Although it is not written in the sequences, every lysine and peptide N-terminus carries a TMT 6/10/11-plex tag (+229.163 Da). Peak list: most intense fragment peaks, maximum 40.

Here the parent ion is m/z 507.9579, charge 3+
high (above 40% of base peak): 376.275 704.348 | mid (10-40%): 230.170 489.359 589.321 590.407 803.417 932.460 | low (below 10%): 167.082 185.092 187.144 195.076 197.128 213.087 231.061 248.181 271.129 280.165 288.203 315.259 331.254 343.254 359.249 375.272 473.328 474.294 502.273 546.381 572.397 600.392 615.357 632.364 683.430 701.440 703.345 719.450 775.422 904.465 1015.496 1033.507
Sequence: LMDDVETIK
Probability: 99%
Could also be: none
Elemental formula: C61[13C]8H118N12[15N]2O21S; Theoretical neutral mass: 1520.8526 Da; Mass error: -0.5 ppm; Backbone bonds with an ion: 8 of 8; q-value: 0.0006; Taxon: Drosophila melanogaster; Observed mass: 1520.852 Da; Residues the ladder does not order: none
Assigned peaks: whole tag (230.170); internal-DD (231.061); a1 (315.259); b1 (343.254); y1-NH3 (359.249); y1 (376.275); b2 (474.294); y2 (489.359); y3-H2O (572.397); b3 (589.321); y3 (590.407); y4-H2O (701.440); b4 (704.348); y4 (719.450); a5 (775.422); b5 (803.417); a6 (904.465); b6 (932.460); b7-H2O (1015.496); b7 (1033.507)

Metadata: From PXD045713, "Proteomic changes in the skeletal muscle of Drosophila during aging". The sample was taken from Drosophila melanogaster. Experimental condition: run type: fraction series; strain: w1118; material: thorax (skeletal muscle), male; mixed conditions: age 1 week and 8 weeks; fraction: 13. For digestion, trypsin was used. MS2 spectra: HCD, acquired on Orbitrap Fusion.